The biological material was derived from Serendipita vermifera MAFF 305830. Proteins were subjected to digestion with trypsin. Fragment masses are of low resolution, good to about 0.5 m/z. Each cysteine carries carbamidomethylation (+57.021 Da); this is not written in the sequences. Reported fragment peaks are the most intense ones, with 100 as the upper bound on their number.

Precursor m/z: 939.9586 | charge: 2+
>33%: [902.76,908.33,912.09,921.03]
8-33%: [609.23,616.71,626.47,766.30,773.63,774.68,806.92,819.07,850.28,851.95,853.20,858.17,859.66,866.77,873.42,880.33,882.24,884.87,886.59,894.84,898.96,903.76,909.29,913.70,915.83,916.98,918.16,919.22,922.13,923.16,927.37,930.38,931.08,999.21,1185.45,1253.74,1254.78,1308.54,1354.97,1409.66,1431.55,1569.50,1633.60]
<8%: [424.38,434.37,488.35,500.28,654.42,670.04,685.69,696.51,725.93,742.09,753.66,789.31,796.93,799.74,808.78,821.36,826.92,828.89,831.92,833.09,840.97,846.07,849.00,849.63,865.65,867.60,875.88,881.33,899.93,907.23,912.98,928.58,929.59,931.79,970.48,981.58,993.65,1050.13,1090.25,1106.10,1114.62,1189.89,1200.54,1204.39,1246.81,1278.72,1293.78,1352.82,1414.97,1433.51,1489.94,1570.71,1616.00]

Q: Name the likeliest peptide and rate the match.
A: SSGTHGVFLLNSNGM(ox)DVK, probability 99%

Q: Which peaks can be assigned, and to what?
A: 626.47 -> b7 | 766.30 -> y7 | 853.20 -> y16²⁺ | 880.33 -> y8 | 881.33 -> y8 iso1 | 886.59 -> b9 | 931.08 -> precursor-H2O²⁺ | 981.58 -> b10-H2O | 993.65 -> y9 | 1200.54 -> b12 | 1253.74 -> y11 | 1254.78 -> y11 iso1 | 1352.82 -> y12 | 1409.66 -> y13 | 1633.60 -> b16

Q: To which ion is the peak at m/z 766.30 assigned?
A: m/z 766.30, ion y7, the last 7 residues (SNGMDVK), charge 1+.

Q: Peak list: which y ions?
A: y7, y8, y9, y11, y12, y13 and y16.